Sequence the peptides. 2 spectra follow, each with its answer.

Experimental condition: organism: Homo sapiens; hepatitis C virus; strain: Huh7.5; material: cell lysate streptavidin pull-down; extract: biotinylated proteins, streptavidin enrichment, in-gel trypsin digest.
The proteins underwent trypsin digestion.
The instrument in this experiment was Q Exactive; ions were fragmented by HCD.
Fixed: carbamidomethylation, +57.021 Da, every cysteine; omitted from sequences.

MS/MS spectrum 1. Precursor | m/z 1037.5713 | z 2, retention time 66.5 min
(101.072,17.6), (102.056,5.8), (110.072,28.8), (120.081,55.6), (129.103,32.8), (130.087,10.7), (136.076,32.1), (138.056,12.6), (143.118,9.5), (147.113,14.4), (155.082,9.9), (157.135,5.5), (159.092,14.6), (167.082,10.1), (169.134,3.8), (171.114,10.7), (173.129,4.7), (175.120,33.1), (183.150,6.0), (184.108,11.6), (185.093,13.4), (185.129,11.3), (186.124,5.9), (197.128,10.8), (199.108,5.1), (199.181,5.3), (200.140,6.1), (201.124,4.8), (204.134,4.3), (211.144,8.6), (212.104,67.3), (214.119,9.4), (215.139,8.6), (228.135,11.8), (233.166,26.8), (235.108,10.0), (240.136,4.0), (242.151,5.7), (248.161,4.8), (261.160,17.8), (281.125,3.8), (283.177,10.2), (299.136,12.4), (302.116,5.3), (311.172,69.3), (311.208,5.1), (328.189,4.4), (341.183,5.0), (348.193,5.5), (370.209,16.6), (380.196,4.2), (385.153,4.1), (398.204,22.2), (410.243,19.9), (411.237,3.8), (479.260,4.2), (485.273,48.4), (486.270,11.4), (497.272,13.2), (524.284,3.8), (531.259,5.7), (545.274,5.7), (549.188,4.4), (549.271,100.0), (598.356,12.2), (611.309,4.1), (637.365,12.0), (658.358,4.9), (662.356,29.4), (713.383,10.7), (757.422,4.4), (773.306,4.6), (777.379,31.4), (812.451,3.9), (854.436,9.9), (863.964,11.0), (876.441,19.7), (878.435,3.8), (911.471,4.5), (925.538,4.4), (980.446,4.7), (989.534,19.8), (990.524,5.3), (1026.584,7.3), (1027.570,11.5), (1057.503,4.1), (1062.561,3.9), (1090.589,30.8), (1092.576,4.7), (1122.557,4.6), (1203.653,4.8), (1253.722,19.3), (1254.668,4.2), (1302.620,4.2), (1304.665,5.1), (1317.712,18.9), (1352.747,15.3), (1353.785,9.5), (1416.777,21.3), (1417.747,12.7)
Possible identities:
1) IFSPNVVNLTLVDLPGM[Oxidation]TK [0.99]
Fragment annotation: y1 = 147.113, y2 = 248.161, y5 = 549.271, y6 = 662.356, y7 = 777.379, y8 = 876.441, y9 = 989.534, y10 = 1090.589, y12 = 1317.712, y13 = 1416.777, b2 = 261.160, b3 = 348.193, b6 = 658.358, b7 = 757.422, y1-H2O = 129.103, y1-NH3 = 130.087, y5-CH4SO = 485.273, y5-H2O = 531.259, y6-CH4SO = 598.356, y7-CH4SO = 713.383, y8-CH4SO = 812.451, y9-CH4SO = 925.538, y9-H2O++ = 486.270, y10-CH4SO = 1026.584, b8-NH3 = 854.436, a2 = 233.166, internal-SPN-H2O = 281.125, internal-SPN = 299.136, internal-PGM[Oxidation] = 302.116, internal-PNV = 311.172, internal-LVD = 328.189, internal-SPNV = 398.204, internal-PNVV = 410.243, internal-PNVVN = 524.284, internal-PNVVNL = 637.365, Imm-F = 120.081

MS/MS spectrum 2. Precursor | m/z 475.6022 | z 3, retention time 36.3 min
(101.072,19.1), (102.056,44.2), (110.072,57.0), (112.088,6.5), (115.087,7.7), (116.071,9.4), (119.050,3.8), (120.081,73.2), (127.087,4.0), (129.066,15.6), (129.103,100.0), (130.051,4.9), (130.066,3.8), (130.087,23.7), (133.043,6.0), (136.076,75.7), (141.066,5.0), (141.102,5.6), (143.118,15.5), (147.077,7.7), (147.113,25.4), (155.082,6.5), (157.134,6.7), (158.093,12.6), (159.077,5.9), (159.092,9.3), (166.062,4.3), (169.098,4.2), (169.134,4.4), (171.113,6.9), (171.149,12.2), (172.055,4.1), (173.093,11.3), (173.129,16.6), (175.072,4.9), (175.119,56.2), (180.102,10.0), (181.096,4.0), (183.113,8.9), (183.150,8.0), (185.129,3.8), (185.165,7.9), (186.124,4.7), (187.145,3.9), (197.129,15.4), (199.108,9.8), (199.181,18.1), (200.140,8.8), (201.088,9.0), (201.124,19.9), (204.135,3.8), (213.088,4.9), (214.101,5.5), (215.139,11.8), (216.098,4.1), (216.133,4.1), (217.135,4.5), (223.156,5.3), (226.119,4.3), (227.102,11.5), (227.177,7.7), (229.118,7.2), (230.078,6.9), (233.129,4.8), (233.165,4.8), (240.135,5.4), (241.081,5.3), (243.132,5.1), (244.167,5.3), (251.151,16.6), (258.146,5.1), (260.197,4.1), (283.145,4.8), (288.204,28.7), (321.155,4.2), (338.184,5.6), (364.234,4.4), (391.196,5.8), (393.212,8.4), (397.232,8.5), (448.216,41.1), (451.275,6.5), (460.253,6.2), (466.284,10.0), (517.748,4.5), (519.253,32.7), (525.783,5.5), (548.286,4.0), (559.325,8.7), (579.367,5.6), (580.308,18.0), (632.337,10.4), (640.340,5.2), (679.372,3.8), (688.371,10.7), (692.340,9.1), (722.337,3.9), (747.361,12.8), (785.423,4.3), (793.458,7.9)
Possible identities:
1) SKLHLVDLAGSER [0.98]
Fragment annotation: y1 = 175.119, y3 = 391.196, y4 = 448.216, y5 = 519.253, y6 = 632.337, y7 = 747.361, b2 = 216.133, b4 = 466.284, b5 = 579.367, b7 = 793.458, b7++ = 397.232, y1-NH3 = 158.093, y4-NH3++ = 216.098, b2-NH3 = 199.108, internal-LHL = 364.234, Imm-E = 102.056, Imm-H = 110.072, Imm-R-NH3 = 112.088